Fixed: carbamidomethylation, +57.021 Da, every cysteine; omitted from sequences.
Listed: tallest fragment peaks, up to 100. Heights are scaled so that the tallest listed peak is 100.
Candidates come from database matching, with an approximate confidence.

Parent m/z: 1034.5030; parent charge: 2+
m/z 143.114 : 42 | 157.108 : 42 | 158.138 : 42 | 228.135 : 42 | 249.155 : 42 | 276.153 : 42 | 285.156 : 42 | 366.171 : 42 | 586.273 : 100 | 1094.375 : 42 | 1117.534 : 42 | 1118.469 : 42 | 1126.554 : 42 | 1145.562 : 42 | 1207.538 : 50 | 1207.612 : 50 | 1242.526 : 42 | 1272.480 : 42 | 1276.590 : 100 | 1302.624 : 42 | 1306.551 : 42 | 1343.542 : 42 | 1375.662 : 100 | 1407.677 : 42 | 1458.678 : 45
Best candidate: GINSSYAVWNDVTGKAEEK
Match probability: 90%
Modified residues: none
Calculated mass: 2066.9909 Da
Error: +0.3 ppm
Cleavages seen: 5 of 18
Neutral mass: 2066.991 Da
Order not fixed by the main ion series: G1-N3, S4-A7, V8-D11, V12-T13, G14-E17, E18-K19
Assigned peaks: y2 (276.153); b3 (285.156); b11 (1207.538); y12 (1375.662); b13 (1407.677)

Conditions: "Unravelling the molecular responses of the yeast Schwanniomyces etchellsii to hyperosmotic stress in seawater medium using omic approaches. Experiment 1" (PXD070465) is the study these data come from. Sample details: organism: Schwanniomyces etchellsii; strain: CECT 11406; material: yeast cells. The protein sample was treated with trypsin for digestion. Mass spectrometer used: TripleTOF 6600+.